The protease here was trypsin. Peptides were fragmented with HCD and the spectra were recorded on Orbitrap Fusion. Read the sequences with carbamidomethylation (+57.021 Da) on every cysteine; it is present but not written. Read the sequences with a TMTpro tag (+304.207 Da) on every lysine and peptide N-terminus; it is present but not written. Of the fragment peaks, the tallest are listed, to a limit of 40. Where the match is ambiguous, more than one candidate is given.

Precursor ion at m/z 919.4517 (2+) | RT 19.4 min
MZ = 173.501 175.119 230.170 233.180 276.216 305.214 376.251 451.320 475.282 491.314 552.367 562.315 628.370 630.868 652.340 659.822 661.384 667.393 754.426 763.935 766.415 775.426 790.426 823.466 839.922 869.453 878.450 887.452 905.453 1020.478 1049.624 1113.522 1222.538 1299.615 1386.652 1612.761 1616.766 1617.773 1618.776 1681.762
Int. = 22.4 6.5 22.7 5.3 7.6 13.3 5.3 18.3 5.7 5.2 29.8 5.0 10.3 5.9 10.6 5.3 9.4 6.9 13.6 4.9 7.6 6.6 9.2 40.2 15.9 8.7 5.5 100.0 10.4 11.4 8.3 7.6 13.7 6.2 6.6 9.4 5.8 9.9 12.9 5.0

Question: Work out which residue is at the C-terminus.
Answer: Lysine, symbol K.

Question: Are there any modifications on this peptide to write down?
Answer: Affirmative: oxidation on M1.

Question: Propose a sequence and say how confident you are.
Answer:
- M(ox)SSVEDDSDTK - very high, 99%

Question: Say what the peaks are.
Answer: [(451.32, "y1"), (552.37, "y2"), (667.39, "y3"), (754.43, "y4"), (869.45, "y5"), (1113.52, "y7"), (1299.62, "y9"), (1386.65, "y10"), (475.28, "b2-CH4SO"), (562.32, "b3-CH4SO"), (661.38, "b4-CH4SO"), (790.43, "b5-CH4SO"), (905.45, "b6-CH4SO"), (1020.48, "b7-CH4SO"), (1222.54, "b9-CH4SO"), (887.45, "parent-CH4SO++"), (305.21, "tag ion")]

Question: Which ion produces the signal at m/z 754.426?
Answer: m/z 754.426 is labelled y4, which refers to the last 4 residues (SDTK), charge 1+.

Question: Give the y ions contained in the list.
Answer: y1, y2, y3, y4, y5, y7, y9 and y10.

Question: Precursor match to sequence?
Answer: Referenced to the computed m/z of 919.4527, the error is -1.1 ppm.

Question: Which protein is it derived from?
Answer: Scaffold attachment factor B1 (Safb, O88453), residues 404 to 414.